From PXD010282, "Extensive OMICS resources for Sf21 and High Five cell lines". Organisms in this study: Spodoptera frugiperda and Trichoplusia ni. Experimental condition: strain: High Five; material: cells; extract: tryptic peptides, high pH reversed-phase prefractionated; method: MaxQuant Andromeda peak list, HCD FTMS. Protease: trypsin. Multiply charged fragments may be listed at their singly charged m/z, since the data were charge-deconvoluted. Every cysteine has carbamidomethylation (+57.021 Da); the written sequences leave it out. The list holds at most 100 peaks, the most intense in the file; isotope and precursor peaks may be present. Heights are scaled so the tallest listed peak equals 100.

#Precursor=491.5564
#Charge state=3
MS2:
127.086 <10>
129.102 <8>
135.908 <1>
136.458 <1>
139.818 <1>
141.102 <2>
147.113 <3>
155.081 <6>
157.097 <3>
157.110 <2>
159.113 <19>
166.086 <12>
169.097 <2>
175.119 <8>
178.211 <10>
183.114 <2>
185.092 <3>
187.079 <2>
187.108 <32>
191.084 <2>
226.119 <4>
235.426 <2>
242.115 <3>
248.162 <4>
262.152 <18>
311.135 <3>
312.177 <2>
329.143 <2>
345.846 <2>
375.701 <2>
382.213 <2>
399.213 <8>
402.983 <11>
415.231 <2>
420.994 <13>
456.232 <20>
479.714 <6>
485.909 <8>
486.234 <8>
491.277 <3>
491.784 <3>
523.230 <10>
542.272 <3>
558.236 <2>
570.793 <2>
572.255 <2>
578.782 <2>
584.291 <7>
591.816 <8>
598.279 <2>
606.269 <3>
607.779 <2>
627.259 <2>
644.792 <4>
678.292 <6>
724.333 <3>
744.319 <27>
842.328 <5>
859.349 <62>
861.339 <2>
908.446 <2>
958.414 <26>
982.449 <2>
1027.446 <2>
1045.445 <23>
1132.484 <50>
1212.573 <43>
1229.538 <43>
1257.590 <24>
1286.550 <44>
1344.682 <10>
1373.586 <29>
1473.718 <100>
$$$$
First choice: VSGPSSVDCQGSHR (99%)
Mods: only the fixed ones
Explained intensity: 58%
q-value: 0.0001
Measured neutral mass: 1471.647 Da
Identified fragments: 127.09 int. GP-CO, 155.08 int. GP, 157.10 int. PS-CO, 157.11 y1-H2O, 159.11 a2, 169.10 b2-H2O, 175.12 y1, 185.09 int. PS, 187.11 b2, 226.12 b3-H2O, 242.12 int. SGP, 312.18 y2, 329.14 int. SGPS, 399.21 y3, 456.23 y4, 479.71 y8^2, 523.23 y9^2, 558.24 y10-NH3^2, 584.29 y5, 606.27 y11-H2O^2, 678.29 y13-H2O^2, 744.32 y6, 842.33 y7-NH3, 859.35 y7, 958.41 y8, 1027.45 y9-H2O, 1045.45 y9, 1132.48 y10, 1229.54 y11, 1286.55 y12, 1373.59 y13